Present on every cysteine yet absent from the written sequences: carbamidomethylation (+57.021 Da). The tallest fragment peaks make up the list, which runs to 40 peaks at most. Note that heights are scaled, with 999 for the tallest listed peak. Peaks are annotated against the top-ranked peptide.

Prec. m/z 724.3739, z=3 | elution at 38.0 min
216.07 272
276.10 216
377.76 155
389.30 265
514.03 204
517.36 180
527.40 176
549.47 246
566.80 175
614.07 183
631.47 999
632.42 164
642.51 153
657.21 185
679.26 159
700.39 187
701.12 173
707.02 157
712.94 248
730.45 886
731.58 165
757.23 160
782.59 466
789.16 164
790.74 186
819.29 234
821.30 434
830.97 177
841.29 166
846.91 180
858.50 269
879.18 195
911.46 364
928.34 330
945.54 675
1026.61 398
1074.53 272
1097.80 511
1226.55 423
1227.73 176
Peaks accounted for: 276.10 y2 +TR | 389.30 y3 +L | 517.36 y4 +Q | 631.47 y5 +N | 730.45 y6 +V | 858.50 y7 +Q | 945.54 y8 +S | 1074.53 y9 +E | 782.59 b7 | 911.46 b8 +E | 1026.61 b9 +D | 514.03 b9++ | 1097.80 b10 +A | 549.47 b10++ | 1226.55 b11 +E | 614.07 b11++ | 657.21 b12++ +S | 632.42 y5 isotope | 731.58 y6 isotope | 1227.73 b11 isotope
Potential peptides: {"GDLVRQLEDAESQVNQLTR": "firm, 99%"}
Elemental formula: C89H151N29O34 | Precursor mass error: +0.9 ppm | Matched intensity: 64% | Bonds covered: 11 of 18 | Protein match: Myosin-4 (unc-54, P02566) | Position in protein: 1294-1312 | Taxon: Caenorhabditis elegans

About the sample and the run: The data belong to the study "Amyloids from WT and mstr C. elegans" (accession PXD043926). Species sampled: Caenorhabditis elegans. Conditions of this sample: strain: N2; genotype: wild type; material: whole worms; time: young adult; extract: amyloid enrichment (water-recovered, NaCl-precipitated insoluble fraction). The proteins had been digested by trypsin. Instrument and fragmentation method: Orbitrap Fusion Lumos, HCD. Fragment tolerance: 0.5 m/z.